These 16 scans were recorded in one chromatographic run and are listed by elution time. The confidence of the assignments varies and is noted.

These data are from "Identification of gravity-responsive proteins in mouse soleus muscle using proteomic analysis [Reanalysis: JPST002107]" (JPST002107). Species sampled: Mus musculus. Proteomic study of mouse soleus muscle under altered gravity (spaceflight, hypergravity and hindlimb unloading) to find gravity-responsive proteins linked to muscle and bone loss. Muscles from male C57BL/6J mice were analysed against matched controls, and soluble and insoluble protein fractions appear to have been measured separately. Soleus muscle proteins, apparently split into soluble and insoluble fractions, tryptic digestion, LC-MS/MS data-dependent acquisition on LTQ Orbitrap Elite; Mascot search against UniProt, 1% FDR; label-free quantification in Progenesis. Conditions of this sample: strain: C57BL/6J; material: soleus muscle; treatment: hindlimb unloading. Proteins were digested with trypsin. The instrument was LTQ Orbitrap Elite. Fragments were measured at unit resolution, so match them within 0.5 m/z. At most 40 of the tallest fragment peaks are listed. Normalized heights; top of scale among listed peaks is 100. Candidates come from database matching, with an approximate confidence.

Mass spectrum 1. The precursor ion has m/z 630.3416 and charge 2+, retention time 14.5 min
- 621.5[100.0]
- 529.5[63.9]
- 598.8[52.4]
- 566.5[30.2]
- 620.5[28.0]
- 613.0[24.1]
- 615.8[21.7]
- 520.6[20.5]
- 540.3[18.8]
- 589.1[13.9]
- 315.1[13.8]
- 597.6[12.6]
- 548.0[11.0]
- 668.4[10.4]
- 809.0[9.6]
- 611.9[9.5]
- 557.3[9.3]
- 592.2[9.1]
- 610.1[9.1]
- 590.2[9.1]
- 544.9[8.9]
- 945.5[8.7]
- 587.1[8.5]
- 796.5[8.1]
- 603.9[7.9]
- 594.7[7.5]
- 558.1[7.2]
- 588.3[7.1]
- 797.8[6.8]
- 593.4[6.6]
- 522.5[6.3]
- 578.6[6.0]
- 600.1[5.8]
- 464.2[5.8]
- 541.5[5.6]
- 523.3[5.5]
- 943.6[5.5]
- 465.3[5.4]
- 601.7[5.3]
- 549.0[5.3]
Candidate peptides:
1) SN(+0.98)NFQKPKPAK (fairly confident, 85%)
2) SNN(+0.98)FQKPKPAK (doubtful, 10%)
The site of the modification is ambiguous.
Molecular formula: C56H90N16O17
Precursor neutral mass: 1258.669 Da
Stretches of unproven order: P7-K8, P9-A10
Matched peaks (first sequence): 621.5 -> prec-H2O²⁺ | 529.5 -> y9²⁺ | 540.3 -> y5 | 315.1 -> y3 | 668.4 -> y6 | 557.3 -> b10²⁺ | 592.2 -> b5 | 945.5 -> b8 | 587.1 -> y10²⁺ | 796.5 -> y7 | 464.2 -> b4 | 943.6 -> y8

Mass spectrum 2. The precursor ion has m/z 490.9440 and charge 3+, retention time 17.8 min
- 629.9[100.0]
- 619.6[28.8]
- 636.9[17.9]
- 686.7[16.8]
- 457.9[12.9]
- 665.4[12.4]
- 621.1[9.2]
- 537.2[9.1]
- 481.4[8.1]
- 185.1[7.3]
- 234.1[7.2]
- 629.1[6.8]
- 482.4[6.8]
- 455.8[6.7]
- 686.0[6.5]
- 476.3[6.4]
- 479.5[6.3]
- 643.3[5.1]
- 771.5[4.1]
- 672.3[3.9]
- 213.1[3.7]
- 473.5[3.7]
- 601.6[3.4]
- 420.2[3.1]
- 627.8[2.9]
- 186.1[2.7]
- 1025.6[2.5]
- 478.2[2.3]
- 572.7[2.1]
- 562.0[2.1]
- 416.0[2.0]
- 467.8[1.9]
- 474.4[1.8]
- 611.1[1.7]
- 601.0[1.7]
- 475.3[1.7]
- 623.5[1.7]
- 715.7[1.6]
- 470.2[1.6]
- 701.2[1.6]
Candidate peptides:
1) VLGKPKQEELN(+0.98)SK (leaning, 80%)
2) VLGKPKQ(+0.98)EELNSK (doubtful, 20%)
The site of the modification is ambiguous.
Precursor neutral mass: 1469.810 Da
Matched peaks (first sequence): 629.9 -> y11²⁺ | 619.6 -> b11²⁺ | 686.7 -> y12²⁺ | 457.9 -> y12³⁺ | 621.1 -> y11-H2O²⁺ | 537.2 -> y9²⁺ | 185.1 -> a2 | 234.1 -> y2 | 213.1 -> b2 | 601.6 -> y10²⁺ | 562.0 -> b10²⁺ | 623.5 -> b6

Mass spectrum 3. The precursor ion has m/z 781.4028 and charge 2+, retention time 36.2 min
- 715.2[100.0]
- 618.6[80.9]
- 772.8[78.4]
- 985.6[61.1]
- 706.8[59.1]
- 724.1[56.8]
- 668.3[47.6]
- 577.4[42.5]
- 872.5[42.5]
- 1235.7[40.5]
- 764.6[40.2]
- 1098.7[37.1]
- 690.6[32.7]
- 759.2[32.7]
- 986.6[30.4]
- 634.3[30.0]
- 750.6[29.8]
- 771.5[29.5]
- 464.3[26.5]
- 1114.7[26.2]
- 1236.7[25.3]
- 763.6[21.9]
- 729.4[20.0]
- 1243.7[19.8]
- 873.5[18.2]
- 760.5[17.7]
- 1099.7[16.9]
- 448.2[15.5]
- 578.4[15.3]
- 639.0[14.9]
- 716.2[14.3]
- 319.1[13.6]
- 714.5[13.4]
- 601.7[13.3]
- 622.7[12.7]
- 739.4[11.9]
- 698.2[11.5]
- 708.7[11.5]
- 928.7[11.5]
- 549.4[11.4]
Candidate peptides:
1) NLVHIITHGEEK(+57.02)D (leaning, 65%)
2) NLVHIITHGEEKD(+57.02) (doubtful, 10%)
The site of the modification is ambiguous.
Precursor neutral mass: 1560.791 Da
Matched peaks (first sequence): 715.2 -> b12²⁺ | 618.6 -> y10²⁺ | 772.8 -> prec-H2O²⁺ | 985.6 -> y8 | 668.3 -> y11²⁺ | 577.4 -> y4 or b5 | 872.5 -> y7 | 1235.7 -> y10 | 1098.7 -> y9 | 690.6 -> b6 | 986.6 -> y8+i | 634.3 -> y5 | 771.5 -> y6 | 464.3 -> b4 | 1114.7 -> b10 | 1236.7 -> y10+i | 763.6 -> a7 | 1243.7 -> b11 | 873.5 -> y7+i | 1099.7 -> y9+i | 448.2 -> y3 | 319.1 -> y2 | 622.7 -> b11²⁺ | 928.7 -> b8

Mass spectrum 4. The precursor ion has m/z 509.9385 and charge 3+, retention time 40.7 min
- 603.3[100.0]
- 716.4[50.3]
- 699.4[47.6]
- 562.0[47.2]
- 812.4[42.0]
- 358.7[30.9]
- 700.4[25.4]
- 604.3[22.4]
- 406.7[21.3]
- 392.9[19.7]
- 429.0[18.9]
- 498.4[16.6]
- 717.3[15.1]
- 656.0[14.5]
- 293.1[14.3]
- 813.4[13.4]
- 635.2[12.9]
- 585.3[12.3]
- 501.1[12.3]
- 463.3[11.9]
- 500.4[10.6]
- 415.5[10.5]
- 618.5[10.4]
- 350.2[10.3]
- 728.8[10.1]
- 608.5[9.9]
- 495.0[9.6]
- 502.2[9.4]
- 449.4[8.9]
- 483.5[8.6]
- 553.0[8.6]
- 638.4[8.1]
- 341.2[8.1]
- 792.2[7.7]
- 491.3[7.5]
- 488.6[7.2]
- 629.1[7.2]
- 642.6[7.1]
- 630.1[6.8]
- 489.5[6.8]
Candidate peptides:
1) KLAEQELIETS(-18.01)ER (doubtful, 10%)
2) KLAEQELIE(-18.01)TSER (doubtful, 10%)
3) KLAEQELIETSE(-18.01)R (doubtful, 10%)
4) KLAEQELIET(-18.01)SER (doubtful, 10%)
The site of the modification is ambiguous.
Precursor neutral mass: 1526.794 Da
Matched peaks (first sequence): 603.3 -> y5 | 716.4 -> y6 | 699.4 -> b6 | 812.4 -> b7 | 358.7 -> y6²⁺ | 604.3 -> y5+i | 717.3 -> y6+i | 813.4 -> b7+i | 585.3 -> y5-H2O | 463.3 -> b8²⁺ | 415.5 -> y7²⁺ | 608.5 -> y10²⁺ | 341.2 -> b6-H2O²⁺

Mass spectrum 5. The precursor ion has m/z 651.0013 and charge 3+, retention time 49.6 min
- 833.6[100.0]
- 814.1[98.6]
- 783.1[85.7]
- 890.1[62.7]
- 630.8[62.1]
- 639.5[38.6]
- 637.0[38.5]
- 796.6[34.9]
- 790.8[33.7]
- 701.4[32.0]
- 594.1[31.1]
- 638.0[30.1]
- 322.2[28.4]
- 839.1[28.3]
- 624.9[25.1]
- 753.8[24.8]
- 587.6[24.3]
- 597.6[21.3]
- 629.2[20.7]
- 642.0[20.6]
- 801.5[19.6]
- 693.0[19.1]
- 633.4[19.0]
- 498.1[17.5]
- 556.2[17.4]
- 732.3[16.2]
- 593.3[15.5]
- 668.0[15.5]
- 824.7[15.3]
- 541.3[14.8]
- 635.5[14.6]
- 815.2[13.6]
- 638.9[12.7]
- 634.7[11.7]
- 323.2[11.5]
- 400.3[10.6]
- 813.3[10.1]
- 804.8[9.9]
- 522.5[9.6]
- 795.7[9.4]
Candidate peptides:
1) (+43.01)-ELTYQTEEDRKNILR (tentative, 40%)
2) (+43.01)-ELTYQTEEDRKNLLR (tentative, 40%)
Leucine and isoleucine cannot be told apart here.
Precursor neutral mass: 1949.982 Da
Matched peaks (first sequence): 833.6 -> y13²⁺ | 783.1 -> y12²⁺ | 890.1 -> y14²⁺ | 701.4 -> y11²⁺ | 594.1 -> y14³⁺ | 322.2 -> y5²⁺ | 556.2 -> y13³⁺ | 400.3 -> y6²⁺ | 522.5 -> y8²⁺ or y12³⁺

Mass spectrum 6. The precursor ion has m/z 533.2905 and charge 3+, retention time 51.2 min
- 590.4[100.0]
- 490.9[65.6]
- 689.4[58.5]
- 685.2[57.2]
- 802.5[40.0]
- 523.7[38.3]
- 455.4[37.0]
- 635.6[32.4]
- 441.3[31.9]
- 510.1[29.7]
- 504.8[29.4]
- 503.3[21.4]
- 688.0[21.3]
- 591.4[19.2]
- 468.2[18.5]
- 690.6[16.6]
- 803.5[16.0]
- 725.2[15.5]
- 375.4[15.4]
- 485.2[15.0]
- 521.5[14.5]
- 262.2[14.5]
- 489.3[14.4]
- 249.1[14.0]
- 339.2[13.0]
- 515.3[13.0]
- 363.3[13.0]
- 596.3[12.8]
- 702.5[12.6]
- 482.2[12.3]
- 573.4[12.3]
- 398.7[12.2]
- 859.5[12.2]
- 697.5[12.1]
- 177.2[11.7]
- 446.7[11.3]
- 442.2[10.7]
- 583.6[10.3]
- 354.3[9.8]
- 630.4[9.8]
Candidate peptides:
1) QLD(-18.01)EKEALVSQLSR (leaning, 70%)
Precursor neutral mass: 1596.850 Da
Matched peaks: 590.4 -> y5 | 490.9 -> y13³⁺ | 689.4 -> y6 | 802.5 -> y7 | 455.4 -> b8²⁺ | 504.8 -> b9²⁺ | 503.3 -> y4 | 591.4 -> y5+i | 468.2 -> b4 | 690.6 -> y6+i | 803.5 -> y7+i | 725.2 -> b6 | 262.2 -> y2 | 339.2 -> b3 | 363.3 -> b6²⁺ | 596.3 -> b5 | 398.7 -> b7²⁺ | 630.4 -> y11²⁺

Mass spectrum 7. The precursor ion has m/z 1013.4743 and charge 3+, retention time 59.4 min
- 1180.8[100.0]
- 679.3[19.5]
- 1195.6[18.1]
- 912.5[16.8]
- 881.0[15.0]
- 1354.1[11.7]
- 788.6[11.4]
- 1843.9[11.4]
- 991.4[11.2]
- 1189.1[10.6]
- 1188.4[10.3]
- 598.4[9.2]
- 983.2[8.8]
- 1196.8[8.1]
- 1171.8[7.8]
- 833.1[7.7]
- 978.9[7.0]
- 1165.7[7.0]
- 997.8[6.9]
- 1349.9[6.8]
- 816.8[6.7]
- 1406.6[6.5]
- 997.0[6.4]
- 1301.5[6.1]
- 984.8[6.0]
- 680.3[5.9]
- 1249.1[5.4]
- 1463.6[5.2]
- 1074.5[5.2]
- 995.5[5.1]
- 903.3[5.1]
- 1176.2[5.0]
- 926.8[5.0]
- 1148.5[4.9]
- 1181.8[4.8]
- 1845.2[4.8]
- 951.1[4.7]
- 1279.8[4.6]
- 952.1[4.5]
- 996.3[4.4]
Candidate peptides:
1) GLP(+15.99)GPP(+15.99)GAP(+15.99)GPQGFQGPPGEPGEPGGSGPMGPR (doubtful, 35%)
Precursor neutral mass: 3037.401 Da
Matched peaks: 1180.8 -> y25²⁺ | 679.3 -> b8 | 1195.6 -> y13 | 912.5 -> y10 | 881.0 -> y19²⁺ | 788.6 -> y17²⁺ | 1843.9 -> b20 | 598.4 -> y13²⁺ | 983.2 -> y21²⁺ | 1349.9 -> y29²⁺ | 816.8 -> y18²⁺ | 1406.6 -> b15 | 1301.5 -> y28²⁺ | 680.3 -> b8+i | 1463.6 -> b16 | 1074.5 -> b12

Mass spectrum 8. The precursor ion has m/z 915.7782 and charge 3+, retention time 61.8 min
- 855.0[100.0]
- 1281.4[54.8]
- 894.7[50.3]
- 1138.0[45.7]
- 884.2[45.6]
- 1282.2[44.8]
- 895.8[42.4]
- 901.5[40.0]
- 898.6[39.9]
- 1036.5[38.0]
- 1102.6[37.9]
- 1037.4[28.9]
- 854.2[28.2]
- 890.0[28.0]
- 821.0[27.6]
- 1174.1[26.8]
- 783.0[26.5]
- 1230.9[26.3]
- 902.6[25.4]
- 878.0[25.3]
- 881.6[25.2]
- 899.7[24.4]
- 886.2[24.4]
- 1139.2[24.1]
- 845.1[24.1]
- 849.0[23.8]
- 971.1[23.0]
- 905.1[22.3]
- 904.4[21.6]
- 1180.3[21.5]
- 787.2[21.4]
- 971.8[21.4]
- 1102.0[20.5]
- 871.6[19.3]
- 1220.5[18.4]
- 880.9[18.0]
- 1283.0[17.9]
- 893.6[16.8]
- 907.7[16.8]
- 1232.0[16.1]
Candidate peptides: unknown
Precursor neutral mass: 2744.313 Da

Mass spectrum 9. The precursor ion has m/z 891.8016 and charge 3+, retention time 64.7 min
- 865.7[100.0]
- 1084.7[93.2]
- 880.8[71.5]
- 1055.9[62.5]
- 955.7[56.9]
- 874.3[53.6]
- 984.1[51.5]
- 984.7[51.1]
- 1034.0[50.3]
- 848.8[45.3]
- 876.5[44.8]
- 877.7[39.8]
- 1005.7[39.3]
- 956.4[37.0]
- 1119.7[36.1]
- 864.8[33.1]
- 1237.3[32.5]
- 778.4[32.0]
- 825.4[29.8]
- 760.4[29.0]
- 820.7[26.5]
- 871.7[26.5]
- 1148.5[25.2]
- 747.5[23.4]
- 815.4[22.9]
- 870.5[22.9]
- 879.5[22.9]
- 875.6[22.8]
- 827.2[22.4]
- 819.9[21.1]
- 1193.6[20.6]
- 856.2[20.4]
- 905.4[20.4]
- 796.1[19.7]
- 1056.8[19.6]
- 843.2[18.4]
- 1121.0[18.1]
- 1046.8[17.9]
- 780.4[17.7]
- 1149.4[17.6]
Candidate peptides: none found
Precursor neutral mass: 2672.383 Da

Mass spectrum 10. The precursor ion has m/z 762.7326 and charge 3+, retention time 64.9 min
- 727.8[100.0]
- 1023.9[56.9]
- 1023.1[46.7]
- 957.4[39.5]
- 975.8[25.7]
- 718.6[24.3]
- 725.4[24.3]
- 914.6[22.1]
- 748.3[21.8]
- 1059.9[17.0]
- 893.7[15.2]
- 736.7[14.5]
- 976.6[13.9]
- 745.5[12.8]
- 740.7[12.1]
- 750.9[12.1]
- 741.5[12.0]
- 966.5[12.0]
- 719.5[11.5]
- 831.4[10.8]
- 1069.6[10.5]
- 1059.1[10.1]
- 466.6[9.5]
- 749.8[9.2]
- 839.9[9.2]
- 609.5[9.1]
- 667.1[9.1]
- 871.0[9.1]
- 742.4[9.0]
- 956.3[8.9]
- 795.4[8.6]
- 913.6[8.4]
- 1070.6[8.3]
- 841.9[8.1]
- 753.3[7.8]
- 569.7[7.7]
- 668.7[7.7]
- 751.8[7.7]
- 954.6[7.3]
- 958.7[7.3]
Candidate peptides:
1) IKLEQQVDDLEGSLEQEK(+57.02)K (doubtful, 35%)
2) IKLEQQVDDLEGSLEQE(+57.02)KK (doubtful, 20%)
3) IKLEQQVDDLEGSLE(+57.02)QEKK (doubtful, 15%)
The site of the modification is ambiguous.
Precursor neutral mass: 2285.176 Da
Matched peaks (first sequence): 1023.1 -> y17²⁺ | 975.8 -> y8 | 718.6 -> y5 | 725.4 -> y18³⁺ | 976.6 -> y8+i | 740.7 -> b6 | 966.5 -> y16²⁺ | 719.5 -> y5+i | 1069.6 -> b9 | 466.6 -> b4-H2O | 609.5 -> y10²⁺ | 667.1 -> y11²⁺ | 913.6 -> b16²⁺ | 1070.6 -> b9+i | 954.6 -> b8

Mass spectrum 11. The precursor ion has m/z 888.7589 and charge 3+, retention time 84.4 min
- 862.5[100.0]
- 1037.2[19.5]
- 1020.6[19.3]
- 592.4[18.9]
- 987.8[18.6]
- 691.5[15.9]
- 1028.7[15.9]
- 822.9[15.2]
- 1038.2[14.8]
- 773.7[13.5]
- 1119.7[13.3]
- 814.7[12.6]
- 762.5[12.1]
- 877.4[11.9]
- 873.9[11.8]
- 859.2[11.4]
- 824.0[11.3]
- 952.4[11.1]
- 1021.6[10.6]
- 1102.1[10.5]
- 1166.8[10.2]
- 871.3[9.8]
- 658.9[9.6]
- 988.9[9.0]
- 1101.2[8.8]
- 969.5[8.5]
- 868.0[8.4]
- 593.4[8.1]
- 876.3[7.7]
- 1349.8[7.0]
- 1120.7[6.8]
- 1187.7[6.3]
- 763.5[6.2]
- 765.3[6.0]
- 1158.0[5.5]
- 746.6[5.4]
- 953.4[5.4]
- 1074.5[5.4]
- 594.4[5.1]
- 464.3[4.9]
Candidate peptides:
1) (+57.02)-KKMDADLSQLQTEVEEAVQEC(+57.02)R (doubtful, 30%)
2) KK(+57.02)MDADLSQLQTEVEEAVQEC(+57.02)R (doubtful, 10%)
3) K(+57.02)KMDADLSQLQTEVEEAVQEC(+57.02)R (doubtful, 10%)
4) KKMDAD(+57.02)LSQLQTEVEEAVQEC(+57.02)R (doubtful, 5%)
The site of the modification is ambiguous.
Precursor neutral mass: 2663.255 Da
Matched peaks (first sequence): 1037.2 -> b18²⁺ | 1020.6 -> y8 | 592.4 -> y4 | 987.8 -> b17²⁺ | 691.5 -> y5 | 822.9 -> b14²⁺ | 773.7 -> b13²⁺ | 1119.7 -> y9 | 762.5 -> y6 | 952.4 -> b16²⁺ | 1021.6 -> y8+i | 1101.2 -> b19²⁺ | 593.4 -> y4+i | 1349.8 -> y11 | 1120.7 -> y9+i | 1187.7 -> b10 | 763.5 -> y6+i | 746.6 -> b6 | 1074.5 -> b9 | 464.3 -> y3

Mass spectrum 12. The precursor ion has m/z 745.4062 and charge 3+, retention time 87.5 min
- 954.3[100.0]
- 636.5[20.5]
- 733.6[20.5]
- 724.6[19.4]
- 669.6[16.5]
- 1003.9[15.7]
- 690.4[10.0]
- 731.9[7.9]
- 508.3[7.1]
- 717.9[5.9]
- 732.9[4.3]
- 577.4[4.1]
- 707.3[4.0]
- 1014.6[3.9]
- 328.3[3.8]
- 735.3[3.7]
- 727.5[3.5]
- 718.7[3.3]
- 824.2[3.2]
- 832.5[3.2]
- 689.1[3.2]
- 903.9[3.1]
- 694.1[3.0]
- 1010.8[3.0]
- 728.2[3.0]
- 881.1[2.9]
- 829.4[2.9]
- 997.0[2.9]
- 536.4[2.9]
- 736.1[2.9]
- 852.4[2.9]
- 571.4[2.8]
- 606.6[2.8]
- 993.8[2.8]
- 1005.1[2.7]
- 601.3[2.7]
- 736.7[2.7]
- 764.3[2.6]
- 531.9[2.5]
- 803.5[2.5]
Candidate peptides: none found
Precursor neutral mass: 2233.197 Da

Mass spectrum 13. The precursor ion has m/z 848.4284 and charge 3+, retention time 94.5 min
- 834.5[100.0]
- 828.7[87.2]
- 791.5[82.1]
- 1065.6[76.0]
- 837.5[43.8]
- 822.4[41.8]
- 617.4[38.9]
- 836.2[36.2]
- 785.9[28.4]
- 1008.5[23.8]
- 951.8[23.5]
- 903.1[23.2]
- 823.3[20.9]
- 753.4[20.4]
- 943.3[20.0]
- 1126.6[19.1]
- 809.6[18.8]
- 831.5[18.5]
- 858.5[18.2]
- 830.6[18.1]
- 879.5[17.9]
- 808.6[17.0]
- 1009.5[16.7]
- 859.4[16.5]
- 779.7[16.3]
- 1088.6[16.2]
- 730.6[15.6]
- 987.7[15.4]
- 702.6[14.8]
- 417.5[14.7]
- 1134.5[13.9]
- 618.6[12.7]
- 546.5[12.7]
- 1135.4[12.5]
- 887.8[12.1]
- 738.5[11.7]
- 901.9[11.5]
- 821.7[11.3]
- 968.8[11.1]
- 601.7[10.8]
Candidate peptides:
1) (+43.01)-ENKNLQQEISDLTEQIAEGGKR (tentative, 55%)
2) ENK(+43.01)NLQQEISDLTEQIAEGGKR (doubtful, 25%)
The site of the modification is ambiguous.
Precursor neutral mass: 2542.263 Da
Matched peaks (first sequence): 834.5 -> b14-H2O²⁺ | 791.5 -> y21³⁺ | 617.4 -> y6 | 1008.5 -> y18²⁺ | 951.8 -> y17²⁺ | 753.4 -> b6-NH3 or y20³⁺ | 858.5 -> y8 | 1088.6 -> y10 | 730.6 -> y7 | 987.7 -> y9 | 702.6 -> y13²⁺ | 417.5 -> y4 | 618.6 -> y6+i | 546.5 -> y5 | 887.8 -> y16²⁺ | 601.7 -> y11²⁺

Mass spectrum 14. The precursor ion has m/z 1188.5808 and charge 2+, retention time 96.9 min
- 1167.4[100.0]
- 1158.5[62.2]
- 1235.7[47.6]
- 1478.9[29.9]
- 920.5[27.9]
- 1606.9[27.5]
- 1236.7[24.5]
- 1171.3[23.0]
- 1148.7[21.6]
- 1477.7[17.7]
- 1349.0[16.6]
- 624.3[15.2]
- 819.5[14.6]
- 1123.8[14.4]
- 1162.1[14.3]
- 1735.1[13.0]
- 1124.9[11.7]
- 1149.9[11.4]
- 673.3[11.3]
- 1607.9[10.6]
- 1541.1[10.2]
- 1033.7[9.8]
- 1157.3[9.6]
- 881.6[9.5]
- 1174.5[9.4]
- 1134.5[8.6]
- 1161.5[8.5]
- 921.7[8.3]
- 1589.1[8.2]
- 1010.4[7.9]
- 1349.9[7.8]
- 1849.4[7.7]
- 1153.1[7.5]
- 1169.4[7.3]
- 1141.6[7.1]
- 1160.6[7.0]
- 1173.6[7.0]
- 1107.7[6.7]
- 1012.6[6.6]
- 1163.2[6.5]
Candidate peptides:
1) ENK(+43.01)NLQEEISDLTEQLGSTGK (doubtful, 30%)
2) (+43.01)-ENKNLQEEISDLTEQLGSTGK (doubtful, 5%)
The site of the modification is ambiguous.
Precursor neutral mass: 2375.147 Da
Matched peaks (first sequence): 1235.7 -> y12 | 920.5 -> y9 | 1606.9 -> y15 | 1236.7 -> y12+i | 1148.7 -> y11 | 1349.0 -> y13 | 624.3 -> b5-H2O | 819.5 -> y8 | 1123.8 -> b9-H2O | 1735.1 -> y16 | 1124.9 -> b9-H2O+i | 1149.9 -> y11+i | 1607.9 -> y15+i | 1033.7 -> y10 | 881.6 -> b7-H2O | 921.7 -> y9+i | 1010.4 -> b8-H2O | 1349.9 -> y13+i | 1141.6 -> b9

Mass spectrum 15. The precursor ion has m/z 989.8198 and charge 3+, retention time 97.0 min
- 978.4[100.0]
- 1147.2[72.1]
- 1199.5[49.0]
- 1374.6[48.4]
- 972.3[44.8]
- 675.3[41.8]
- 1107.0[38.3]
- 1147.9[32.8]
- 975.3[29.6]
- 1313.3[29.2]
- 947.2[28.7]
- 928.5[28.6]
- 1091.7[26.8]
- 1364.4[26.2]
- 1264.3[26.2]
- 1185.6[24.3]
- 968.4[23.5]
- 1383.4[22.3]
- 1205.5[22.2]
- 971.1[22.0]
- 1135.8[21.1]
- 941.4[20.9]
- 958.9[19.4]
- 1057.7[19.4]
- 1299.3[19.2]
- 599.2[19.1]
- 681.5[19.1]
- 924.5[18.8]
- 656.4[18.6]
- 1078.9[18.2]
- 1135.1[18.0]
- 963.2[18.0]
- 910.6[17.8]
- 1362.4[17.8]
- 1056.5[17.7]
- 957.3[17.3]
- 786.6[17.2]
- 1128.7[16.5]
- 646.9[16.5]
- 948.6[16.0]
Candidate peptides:
1) QLEAEKLELQSALEEAEASLEH(+57.02)EEGK (doubtful, 10%)
2) QLEAEKLELQSALEEAEASLE(+57.02)HEEGK (doubtful, 5%)
3) QLEAEKLELQSALEEAEASLEHE(+57.02)EGK (doubtful, 5%)
4) QLEAEKLELQSALEEAEASLEHEE(+57.02)GK (doubtful, 5%)
The site of the modification is ambiguous.
Precursor neutral mass: 2966.438 Da
Matched peaks (first sequence): 1199.5 -> y21²⁺ | 1185.6 -> y10 | 968.4 -> y8-NH3 | 941.4 -> b8 | 1299.3 -> y23²⁺ | 924.5 -> b8-NH3 | 656.4 -> y5 | 1078.9 -> y19²⁺ | 1135.1 -> y20²⁺ | 1056.5 -> y9 | 957.3 -> y17²⁺

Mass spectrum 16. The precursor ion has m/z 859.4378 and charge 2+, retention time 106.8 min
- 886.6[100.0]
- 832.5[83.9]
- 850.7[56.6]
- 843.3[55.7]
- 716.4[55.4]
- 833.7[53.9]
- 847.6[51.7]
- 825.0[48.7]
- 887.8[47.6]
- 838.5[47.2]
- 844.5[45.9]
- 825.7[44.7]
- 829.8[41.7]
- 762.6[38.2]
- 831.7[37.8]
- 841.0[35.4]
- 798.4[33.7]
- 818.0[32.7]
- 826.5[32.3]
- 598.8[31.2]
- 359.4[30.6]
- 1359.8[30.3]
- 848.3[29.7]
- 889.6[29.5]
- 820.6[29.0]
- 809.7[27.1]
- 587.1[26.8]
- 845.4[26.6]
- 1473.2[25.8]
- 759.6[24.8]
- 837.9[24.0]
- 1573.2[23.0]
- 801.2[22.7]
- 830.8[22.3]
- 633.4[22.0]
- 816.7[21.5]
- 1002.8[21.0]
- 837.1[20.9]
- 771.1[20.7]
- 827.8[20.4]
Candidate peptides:
1) (+43.01)-NLTEEMAGLDEIIVK (doubtful, 25%)
Precursor neutral mass: 1716.861 Da
Matched peaks: 886.6 -> y8 | 832.5 -> b7 | 850.7 -> prec-H2O²⁺ | 716.4 -> y6 | 833.7 -> b7+i | 829.8 -> y7 | 359.4 -> y3 | 1359.8 -> b12 | 889.6 -> b8 | 830.8 -> y7+i | 1002.8 -> b9